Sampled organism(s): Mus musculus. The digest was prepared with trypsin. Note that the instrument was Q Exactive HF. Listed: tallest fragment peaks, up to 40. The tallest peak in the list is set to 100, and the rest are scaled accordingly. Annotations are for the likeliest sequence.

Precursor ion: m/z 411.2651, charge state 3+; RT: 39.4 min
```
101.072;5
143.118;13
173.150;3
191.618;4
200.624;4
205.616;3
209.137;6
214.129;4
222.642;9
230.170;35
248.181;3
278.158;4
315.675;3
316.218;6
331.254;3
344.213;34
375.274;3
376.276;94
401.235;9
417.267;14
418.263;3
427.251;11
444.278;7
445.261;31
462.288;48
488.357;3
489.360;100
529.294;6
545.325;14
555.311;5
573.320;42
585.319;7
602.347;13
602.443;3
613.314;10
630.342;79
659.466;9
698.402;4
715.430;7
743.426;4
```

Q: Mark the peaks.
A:
immonium Q 101.072
whole tag 230.170
a1 316.218
b1 344.213
y1 376.276
a2 417.267
b2-18 427.251
b2 445.261
y2 489.360
a3 545.325
b3-18 555.311
b3 573.320
a4 602.347
y3 602.443
b4-17 613.314
b4 630.342
y4 659.466
a5 715.430
b5 743.426

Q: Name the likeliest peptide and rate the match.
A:
  (tmt)-NTQGILK(tmt) | near certain

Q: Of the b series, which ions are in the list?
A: b1, b2, b3, b4 and b5.